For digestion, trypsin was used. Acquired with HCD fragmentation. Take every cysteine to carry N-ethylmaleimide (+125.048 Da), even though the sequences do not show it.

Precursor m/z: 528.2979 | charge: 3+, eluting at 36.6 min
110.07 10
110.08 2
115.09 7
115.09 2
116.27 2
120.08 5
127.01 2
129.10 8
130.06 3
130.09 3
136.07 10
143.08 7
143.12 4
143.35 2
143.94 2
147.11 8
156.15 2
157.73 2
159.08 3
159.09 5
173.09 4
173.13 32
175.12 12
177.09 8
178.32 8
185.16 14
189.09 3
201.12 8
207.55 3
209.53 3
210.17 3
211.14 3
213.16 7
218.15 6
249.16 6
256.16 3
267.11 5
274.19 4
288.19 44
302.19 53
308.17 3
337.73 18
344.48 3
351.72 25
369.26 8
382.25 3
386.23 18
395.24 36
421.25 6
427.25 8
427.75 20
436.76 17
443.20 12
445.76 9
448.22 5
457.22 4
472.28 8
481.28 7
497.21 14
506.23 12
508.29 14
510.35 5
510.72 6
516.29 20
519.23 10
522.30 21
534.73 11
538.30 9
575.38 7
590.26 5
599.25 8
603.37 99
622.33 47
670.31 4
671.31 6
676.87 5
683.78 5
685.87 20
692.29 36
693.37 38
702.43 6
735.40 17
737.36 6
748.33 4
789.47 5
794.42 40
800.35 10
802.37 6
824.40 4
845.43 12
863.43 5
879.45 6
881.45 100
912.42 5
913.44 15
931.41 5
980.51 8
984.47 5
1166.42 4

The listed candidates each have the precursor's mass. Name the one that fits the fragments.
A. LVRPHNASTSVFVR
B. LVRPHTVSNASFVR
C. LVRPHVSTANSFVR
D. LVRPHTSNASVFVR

C: LVRPHVSTANSFVR. A count of matched b and y ions gives 10 for A, 14 for B, 21 for C and 10 for D.

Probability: 99%
Fragment annotation: 110.07: imm(H); 120.08: imm(F); 173.09: internal TA; 175.12: y1; 185.16: a2; 189.09: internal ST; 213.16: b2; 274.19: y2; 302.19: b5 2+; 351.72: b6 2+; 369.26: b3; 386.23: b7-H2O 2+; 395.24: b7 2+; 421.25: y3; 436.76: b8-H2O 2+; 445.76: b8 2+; 448.22: internal NSFV; 472.28: b9-H2O 2+; 481.28: b9 2+; 508.29: y4; 522.30: p-H2O 3+; 538.30: b10 2+; 575.38: a5; 603.37: b5; 622.33: y5; 676.87: y12-H2O 2+; 685.87: y12 2+; 693.37: y6; 735.40: y13 2+; 789.47: b7; 794.42: y7; 863.43: y8-H2O; 881.45: y8; 980.51: y9